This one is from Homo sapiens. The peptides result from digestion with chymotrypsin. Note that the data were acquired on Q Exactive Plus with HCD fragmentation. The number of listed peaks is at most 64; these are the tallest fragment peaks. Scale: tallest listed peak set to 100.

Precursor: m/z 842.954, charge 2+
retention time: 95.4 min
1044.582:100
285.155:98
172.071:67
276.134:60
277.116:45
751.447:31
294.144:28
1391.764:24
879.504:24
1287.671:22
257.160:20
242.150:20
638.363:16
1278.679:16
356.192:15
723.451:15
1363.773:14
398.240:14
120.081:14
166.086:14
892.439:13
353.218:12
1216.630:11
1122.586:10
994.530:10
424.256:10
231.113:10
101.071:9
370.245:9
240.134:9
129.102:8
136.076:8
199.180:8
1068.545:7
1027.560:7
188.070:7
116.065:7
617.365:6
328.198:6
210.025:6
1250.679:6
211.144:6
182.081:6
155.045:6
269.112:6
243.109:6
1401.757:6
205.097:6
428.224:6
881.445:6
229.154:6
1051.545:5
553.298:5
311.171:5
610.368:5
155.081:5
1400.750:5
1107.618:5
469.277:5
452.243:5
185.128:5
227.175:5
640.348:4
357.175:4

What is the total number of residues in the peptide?
16 residues long.

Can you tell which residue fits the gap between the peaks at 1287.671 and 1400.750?
It works out to 113.079, which fits leucine or isoleucine (L/I) (residue mass 113.084).

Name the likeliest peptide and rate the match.
1. GNLIAGDPRSSPLIQF (confident, 99%)

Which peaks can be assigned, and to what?
101.071 → Imm-Q
120.081 → Imm-F
155.045 → b2-NH3
166.086 → y1
172.071 → b2
185.128 → internal IA
199.180 → internal LI-CO
211.144 → internal PL
227.175 → internal LI
242.150 → internal IQ
257.160 → a3
276.134 → y2-H2O
277.116 → y2-NH3
285.155 → b3
294.144 → y2
357.175 → internal IAGD
370.245 → a4
398.240 → b4
428.224 → internal PRSS
469.277 → b5
617.365 → y5
638.363 → internal PRSSPL
1027.560 → y9-NH3
1044.582 → y9
1068.545 → b11
1216.630 → y11
1250.679 → a13
1278.679 → b13
1287.671 → y12
1363.773 → a14
1391.764 → b14
1400.750 → y13
1401.757 → y13 iso1